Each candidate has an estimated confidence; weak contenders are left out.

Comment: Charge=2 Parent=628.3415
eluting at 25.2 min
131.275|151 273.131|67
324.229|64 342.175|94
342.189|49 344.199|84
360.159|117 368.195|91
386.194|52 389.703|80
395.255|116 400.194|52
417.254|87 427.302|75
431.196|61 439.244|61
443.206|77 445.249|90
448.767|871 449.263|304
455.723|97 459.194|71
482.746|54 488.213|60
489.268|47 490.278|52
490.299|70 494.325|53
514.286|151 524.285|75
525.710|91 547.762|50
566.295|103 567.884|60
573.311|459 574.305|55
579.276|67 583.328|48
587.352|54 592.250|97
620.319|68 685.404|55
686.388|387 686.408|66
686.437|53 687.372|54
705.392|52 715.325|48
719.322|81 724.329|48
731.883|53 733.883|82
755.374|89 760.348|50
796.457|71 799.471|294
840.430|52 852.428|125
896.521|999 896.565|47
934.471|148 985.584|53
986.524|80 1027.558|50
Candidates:
1. DLMPLLQGNVR [near certain, 99%]
Modifications: none
Chemical formula: C54H94N16O16S
Explained intensity: 45%
Cleavages seen: 6 of 10
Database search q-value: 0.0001
Taxon: Homo sapiens
Precursor neutral mass: 1254.668 Da
Assignments: b3 = 360.159, y4 = 445.249, y8^2 = 448.767, y9^2 = 514.286, y5 = 573.311, y6 = 686.388, y7 = 799.471, y8 = 896.521, y9 = 1027.558

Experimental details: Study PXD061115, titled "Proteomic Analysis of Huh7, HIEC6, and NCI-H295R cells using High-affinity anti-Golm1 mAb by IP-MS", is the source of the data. The material is from Homo sapiens. Experimental condition: strain: HIEC-6; treatment: anti-Golm1 (GP73) antibody pull-down; extract: immunoprecipitation. Enzyme: trypsin. Acquisition was done on Bruker Daltonics timsTOF series.